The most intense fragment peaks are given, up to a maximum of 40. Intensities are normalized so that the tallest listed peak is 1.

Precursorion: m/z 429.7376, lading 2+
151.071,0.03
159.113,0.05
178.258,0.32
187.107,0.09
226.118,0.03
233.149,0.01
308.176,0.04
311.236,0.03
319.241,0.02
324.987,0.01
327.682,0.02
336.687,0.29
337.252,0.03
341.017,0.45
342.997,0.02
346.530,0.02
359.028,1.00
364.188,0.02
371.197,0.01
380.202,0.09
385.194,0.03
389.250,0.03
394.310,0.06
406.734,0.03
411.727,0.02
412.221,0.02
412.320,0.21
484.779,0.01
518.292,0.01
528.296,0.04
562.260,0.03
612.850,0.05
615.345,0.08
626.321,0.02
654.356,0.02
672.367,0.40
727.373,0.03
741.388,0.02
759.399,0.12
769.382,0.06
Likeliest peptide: VSGPERTI 0.99
Elemental formula: C36H63N11O13 | Precursor error: -0.0 ppm | Explained intensity: 36% | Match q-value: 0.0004 | Precursor neutral mass: 857.461 Da | Stretches of unproven order: none
Identified fragments: y6 = 672.367, y6^2+ = 336.687, y7 = 759.399, y7^2+ = 380.202, b2 = 187.107, y5 = 615.345, a2 = 159.113, y5^2+ = 308.176, b7 = 727.373, b3-H2O = 226.118, y3 = 389.250, y7-H2O = 741.388, b6 = 626.321, y6-H2O^2+ = 327.682, b7^2+ = 364.188, y6-H2O = 654.356, y4 = 518.292, y7-H2O^2+ = 371.197, y2 = 233.149

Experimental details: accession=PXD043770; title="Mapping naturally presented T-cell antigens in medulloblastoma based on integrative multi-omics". Material from Homo sapiens was analysed. Sample details: material: brain tumor tissue; clinical group: medulloblastoma; extract: HLA class I immunoprecipitation (W6/32). Note that the peptides were measured with no protease digestion. The mass spectrometer used was Orbitrap Fusion Lumos, with CID as the fragmentation method.